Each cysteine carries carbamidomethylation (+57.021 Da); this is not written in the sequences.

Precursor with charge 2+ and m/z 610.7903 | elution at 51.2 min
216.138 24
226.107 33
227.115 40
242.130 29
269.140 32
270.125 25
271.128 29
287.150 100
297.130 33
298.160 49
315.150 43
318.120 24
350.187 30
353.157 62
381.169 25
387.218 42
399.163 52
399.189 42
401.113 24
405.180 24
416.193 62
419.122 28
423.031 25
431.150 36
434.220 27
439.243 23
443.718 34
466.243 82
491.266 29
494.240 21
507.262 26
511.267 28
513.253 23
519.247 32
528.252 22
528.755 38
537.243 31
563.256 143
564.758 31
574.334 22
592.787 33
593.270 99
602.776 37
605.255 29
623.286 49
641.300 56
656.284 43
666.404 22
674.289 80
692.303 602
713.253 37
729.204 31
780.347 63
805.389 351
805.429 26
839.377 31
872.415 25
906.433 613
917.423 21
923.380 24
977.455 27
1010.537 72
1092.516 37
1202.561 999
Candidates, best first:
1) QWTLEECVR: 99%
Modifications: only the fixed ones | Elemental formula: C52H81N15O17S | Monoisotopic mass: 1219.5656 Da | Intensity explained: 46% | Measured neutral mass: 1219.566 Da
Peak annotations:
216.138 24 none
226.107 33 none
227.115 40 none
242.130 29 none
269.140 32 none
270.125 25 none
271.128 29 none
287.150 100 a2
297.130 33 none
298.160 49 none
315.150 43 b2
318.120 24 none
350.187 30 none
353.157 62 none
381.169 25 none
387.218 42 none
399.163 52 b3-NH3
399.189 42 none
401.113 24 internal EEC-H2O
405.180 24 none
416.193 62 b3
419.122 28 internal EEC
423.031 25 none
431.150 36 none
434.220 27 y3
439.243 23 none
443.718 34 none
466.243 82 none
491.266 29 none
494.240 21 none
507.262 26 none
511.267 28 b4-H2O
513.253 23 none
519.247 32 none
528.252 22 none
528.755 38 none
537.243 31 none
563.256 143 y4
564.758 31 none
574.334 22 none
592.787 33 none
593.270 99 none
602.776 37 none
605.255 29 none
623.286 49 none
641.300 56 b5-NH3
656.284 43 none
666.404 22 none
674.289 80 y5-H2O
692.303 602 y5
713.253 37 none
729.204 31 none
780.347 63 none
805.389 351 y6
805.429 26 none
839.377 31 none
872.415 25 none
906.433 613 y7
917.423 21 none
923.380 24 none
977.455 27 none
1010.537 72 none
1092.516 37 y8
1202.561 999 none

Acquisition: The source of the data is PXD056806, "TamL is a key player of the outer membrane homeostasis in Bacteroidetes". Sample from Flavobacterium johnsoniae. Sample details: medium: CYE medium. Proteins were subjected to digestion with trypsin. Acquisition instrument: timsTOF Pro.